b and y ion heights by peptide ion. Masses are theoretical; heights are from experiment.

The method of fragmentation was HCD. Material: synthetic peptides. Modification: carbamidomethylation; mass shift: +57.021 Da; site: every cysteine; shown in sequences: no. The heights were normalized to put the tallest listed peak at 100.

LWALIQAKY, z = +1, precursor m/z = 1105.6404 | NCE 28
300.171 17 b2
310.176 15 y2
371.208 100 b3
381.213 8 y3
484.292 95 b4
509.272 48 y4
597.376 42 b5
622.356 32 y5
725.434 35 b6
735.440 19 y6
796.472 50 b7
806.477 21 y7
924.567 11 b8
992.556 4 y8

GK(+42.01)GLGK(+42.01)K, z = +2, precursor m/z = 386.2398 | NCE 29
147.113 15 y1
228.134 40 b2
244.166 4 y4^2
285.156 17 b3
313.187 7 b6^2
317.218 15 y2
357.729 10 y6^2
374.240 38 y3
398.240 12 b4
487.324 14 y4
544.345 100 y5
625.367 5 b6

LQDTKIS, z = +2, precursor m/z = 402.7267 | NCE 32
106.050 71 y1
219.134 31 y2
242.150 94 b2
346.185 19 y6^2
347.229 88 y3
357.177 25 b3
448.277 81 y4
563.304 100 y5
586.320 58 b5
691.362 50 y6

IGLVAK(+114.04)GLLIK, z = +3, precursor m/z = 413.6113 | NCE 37
147.113 100 y1
171.113 98 b2
260.197 64 y2
284.197 70 b3
373.281 26 y3
486.365 15 y4
543.386 70 y5
696.440 14 b6
785.524 18 y6
856.561 48 y7
955.630 17 y8

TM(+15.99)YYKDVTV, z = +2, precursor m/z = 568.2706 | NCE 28
118.086 38 y1
219.134 96 y2
249.090 100 b2
409.673 7 b6^2
412.154 27 b3
459.207 12 b7^2
509.731 21 b8^2
517.747 3 y8^2
561.324 25 y5
575.217 14 b4
703.312 3 b5
724.388 33 y6
818.339 29 b6
887.451 100 y7
917.407 70 b7
1018.455 27 b8
1034.486 7 y8

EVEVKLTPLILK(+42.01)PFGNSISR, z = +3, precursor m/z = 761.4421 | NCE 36
175.119 4 y1
229.118 3 b2
358.161 5 b3
439.230 8 y8^2
457.229 3 b4
462.267 2 y4
524.283 1 y9^2
576.310 1 y5
633.331 12 y6
698.408 5 b6
780.400 13 y7
799.456 8 b7
877.453 100 y8
1009.593 7 b9
1047.558 11 y9
1122.677 4 b10
1160.642 8 y10
1235.761 4 b11

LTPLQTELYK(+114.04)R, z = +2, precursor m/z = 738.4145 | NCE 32
175.119 12 y1
215.139 11 b2
312.192 3 b3
417.257 10 y2
425.276 2 b4
526.280 6 y7^2
580.320 27 y3
582.822 4 y8^2
631.349 83 y9^2
681.872 9 y10^2
693.404 32 y4
822.447 34 y5
923.495 100 y6
1051.553 87 y7
1164.637 31 y8
1261.690 50 y9

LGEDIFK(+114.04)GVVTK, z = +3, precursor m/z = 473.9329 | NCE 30
147.113 18 y1
171.113 15 b2
248.160 42 y2
300.155 7 b3
347.229 27 y3
373.232 13 y6^2
415.182 34 b4
446.297 10 y4
446.766 21 y7^2
503.319 100 y5
528.266 9 b5
560.822 7 y9^2
625.343 20 y10^2
653.854 22 y11^2
675.335 5 b6
745.457 38 y6
892.525 40 y7
974.494 2 b8
1005.609 5 y8
1073.563 1 b9
1120.636 5 y9

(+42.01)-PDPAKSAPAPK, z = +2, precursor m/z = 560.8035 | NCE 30
147.113 4 y1
244.166 52 y2
255.098 8 b2
315.203 3 y3
349.713 2 y7^2
352.150 8 b3
385.232 2 y8^2
403.706 2 b8^2
412.255 9 y4
423.187 3 b4
433.758 100 y9^2
483.293 3 y5
551.282 2 b5
570.325 15 y6
638.314 2 b6
698.420 9 y7
709.352 8 b7
769.457 7 y8
866.509 20 y9
877.441 15 b9
981.536 10 y10

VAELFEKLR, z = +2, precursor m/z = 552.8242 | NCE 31
171.113 52 b2
175.119 14 y1
288.203 8 y2
300.155 46 b3
346.708 9 y5^2
403.250 24 y6^2
413.239 8 b4
416.298 22 y3
467.771 37 y7^2
503.290 75 y8^2
545.341 39 y4
692.409 100 y5
805.493 64 y6
930.529 2 b8
934.536 77 y7
1005.573 32 y8

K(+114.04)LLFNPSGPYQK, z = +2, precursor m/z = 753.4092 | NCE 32
147.113 14 y1
275.171 6 y2
356.229 20 b2
469.313 39 b3
535.287 23 y4
592.309 30 y5
616.382 11 b4
679.341 15 y6
680.356 4 b11^2
730.425 13 b5
776.394 100 y7
890.437 39 y8
971.531 10 b8
1037.505 52 y9
1150.589 63 y10
1263.673 18 y11